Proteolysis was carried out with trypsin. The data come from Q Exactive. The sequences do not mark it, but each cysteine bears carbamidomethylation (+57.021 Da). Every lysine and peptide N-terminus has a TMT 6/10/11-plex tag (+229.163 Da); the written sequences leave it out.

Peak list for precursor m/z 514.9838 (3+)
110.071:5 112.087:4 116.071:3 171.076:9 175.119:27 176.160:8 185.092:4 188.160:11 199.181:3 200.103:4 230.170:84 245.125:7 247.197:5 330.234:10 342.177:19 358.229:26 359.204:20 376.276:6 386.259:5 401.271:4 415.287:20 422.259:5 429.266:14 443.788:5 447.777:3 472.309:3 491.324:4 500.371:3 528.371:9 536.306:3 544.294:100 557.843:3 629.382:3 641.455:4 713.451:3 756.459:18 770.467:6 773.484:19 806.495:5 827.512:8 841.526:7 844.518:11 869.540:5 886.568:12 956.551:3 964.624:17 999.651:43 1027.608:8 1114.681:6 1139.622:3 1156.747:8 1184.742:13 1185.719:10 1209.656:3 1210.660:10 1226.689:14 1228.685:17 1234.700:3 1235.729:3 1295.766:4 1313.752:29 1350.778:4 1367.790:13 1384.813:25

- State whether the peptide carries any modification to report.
  The answer is no.

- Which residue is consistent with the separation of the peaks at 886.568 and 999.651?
  Here the gap is 113.083, a match for leucine or isoleucine (L/I) with its residue mass of 113.084.

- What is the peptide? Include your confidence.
  QADIIGKPSR (prob. 99%)

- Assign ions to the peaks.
  175.119 y1 +R, 359.204 y3 +PS, 773.484 y5 +GK, 886.568 y6 +I, 443.788 y6++, 999.651 y7 +I, 1114.681 y8 +D, 557.843 y8++, 1185.719 y9 +A, 358.229 b1 +Q, 429.266 b2 +A, 544.294 b3 +D, 770.467 b5 +II, 1184.742 b7 +GK, 245.125 y2-NH3, 342.177 y3-NH3, 756.459 y5-NH3, 869.540 y6-NH3, 491.324 y7-H2O++, 330.234 a1, 401.271 a2, 1156.747 a7, 185.092 int(PS), 415.287 int(GK), 528.371 int(IGK), 641.455 int(IIGK), 112.087 imm. R-NH3, 230.170 whole tag